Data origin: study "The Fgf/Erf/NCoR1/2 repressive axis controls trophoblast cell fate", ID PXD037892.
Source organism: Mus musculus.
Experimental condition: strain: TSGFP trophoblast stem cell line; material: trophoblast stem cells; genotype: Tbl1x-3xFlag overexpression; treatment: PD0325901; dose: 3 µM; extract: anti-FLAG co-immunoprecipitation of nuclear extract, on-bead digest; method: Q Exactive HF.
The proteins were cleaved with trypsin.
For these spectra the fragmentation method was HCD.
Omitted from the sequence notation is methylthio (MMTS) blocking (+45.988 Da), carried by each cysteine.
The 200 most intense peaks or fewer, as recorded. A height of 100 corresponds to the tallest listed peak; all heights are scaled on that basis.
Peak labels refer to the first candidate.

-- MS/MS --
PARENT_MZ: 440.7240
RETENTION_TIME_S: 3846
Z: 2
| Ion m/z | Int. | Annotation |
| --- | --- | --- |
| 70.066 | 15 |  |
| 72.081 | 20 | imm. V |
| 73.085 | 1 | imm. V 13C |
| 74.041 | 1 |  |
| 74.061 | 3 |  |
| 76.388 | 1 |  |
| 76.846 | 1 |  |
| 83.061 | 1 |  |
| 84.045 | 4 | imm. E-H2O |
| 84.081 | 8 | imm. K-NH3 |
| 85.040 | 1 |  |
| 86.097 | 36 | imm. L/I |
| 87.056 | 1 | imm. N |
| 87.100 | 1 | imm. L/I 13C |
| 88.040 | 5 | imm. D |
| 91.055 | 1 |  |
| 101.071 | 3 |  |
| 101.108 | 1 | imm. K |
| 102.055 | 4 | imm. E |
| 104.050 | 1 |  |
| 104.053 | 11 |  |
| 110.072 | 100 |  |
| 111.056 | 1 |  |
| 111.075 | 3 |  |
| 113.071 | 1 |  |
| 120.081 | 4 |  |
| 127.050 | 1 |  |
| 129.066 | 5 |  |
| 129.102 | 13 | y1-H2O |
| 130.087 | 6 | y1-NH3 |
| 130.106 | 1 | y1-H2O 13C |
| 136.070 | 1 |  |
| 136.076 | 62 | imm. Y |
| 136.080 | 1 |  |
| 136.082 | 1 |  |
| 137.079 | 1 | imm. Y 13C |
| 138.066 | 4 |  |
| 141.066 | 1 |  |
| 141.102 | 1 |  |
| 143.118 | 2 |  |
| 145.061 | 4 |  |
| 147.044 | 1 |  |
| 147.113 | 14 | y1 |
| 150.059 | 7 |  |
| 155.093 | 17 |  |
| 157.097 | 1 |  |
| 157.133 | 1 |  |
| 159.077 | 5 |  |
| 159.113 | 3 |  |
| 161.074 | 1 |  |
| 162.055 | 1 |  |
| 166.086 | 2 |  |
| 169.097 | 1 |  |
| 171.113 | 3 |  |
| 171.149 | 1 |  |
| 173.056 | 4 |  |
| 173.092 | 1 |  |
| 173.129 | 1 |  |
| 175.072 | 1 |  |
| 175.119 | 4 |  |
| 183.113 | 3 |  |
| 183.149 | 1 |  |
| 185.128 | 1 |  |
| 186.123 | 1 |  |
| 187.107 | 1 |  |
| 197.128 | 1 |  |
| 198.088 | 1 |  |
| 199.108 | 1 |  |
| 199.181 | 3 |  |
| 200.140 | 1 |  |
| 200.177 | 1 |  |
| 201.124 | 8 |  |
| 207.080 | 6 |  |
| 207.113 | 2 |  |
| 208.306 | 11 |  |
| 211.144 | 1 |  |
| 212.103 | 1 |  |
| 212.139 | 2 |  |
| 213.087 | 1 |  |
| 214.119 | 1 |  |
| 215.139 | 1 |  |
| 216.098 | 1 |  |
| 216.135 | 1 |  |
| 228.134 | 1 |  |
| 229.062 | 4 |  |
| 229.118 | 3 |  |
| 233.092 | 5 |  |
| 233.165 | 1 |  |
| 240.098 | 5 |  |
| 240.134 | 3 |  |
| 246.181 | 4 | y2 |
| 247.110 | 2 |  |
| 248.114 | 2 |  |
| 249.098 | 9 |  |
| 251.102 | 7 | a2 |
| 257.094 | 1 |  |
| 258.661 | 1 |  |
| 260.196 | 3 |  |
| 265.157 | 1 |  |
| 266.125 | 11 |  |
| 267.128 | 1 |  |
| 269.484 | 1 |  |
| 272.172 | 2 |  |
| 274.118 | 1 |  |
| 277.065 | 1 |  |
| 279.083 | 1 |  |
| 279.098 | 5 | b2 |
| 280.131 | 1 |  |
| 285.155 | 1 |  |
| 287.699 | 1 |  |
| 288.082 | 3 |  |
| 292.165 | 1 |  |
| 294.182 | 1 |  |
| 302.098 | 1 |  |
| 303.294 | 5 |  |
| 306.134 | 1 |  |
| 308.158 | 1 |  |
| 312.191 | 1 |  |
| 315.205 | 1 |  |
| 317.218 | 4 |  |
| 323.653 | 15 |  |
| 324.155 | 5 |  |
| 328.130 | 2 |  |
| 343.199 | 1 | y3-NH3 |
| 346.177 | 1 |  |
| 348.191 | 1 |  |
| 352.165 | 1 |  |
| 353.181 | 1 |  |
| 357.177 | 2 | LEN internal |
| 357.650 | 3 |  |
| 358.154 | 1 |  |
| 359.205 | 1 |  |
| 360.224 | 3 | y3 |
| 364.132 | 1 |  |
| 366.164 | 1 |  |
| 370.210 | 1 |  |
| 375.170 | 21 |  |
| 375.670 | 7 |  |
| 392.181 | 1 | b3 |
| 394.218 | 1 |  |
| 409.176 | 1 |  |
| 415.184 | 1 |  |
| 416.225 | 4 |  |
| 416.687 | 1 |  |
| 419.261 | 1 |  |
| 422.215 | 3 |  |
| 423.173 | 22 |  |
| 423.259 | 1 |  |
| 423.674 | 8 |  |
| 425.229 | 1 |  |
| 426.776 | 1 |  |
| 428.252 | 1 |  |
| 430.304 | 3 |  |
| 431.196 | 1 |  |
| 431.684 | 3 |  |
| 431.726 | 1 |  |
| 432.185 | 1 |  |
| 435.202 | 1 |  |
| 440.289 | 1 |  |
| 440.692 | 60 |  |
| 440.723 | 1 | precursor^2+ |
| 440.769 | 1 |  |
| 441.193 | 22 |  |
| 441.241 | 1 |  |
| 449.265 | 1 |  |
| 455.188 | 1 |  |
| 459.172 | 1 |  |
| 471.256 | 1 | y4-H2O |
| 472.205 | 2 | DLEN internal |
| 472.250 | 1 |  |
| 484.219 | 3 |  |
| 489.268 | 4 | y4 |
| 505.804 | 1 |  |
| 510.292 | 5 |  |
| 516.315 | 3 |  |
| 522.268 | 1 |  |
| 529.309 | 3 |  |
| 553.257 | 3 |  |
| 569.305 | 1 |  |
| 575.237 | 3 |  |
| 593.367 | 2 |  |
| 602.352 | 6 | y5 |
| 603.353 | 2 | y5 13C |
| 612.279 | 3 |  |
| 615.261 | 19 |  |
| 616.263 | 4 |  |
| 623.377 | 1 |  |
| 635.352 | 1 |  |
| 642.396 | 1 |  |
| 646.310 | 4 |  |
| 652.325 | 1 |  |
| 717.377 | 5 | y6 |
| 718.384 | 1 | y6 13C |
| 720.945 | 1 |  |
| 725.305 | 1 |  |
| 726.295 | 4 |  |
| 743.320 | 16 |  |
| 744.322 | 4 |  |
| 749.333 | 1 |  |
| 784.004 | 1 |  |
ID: YDLENVK (0.99)
Chemical formula: C39H61N9O14; Calculated mass: 879.4338 Da; Precursor error: -0.4 ppm; Bonds covered: 6 of 6; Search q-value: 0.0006; From protein: Zinc finger protein castor homolog 1 (Casz1, Q9CWL2); Residues: 338-344; Species: Mus musculus; Precursor neutral mass: 879.433 Da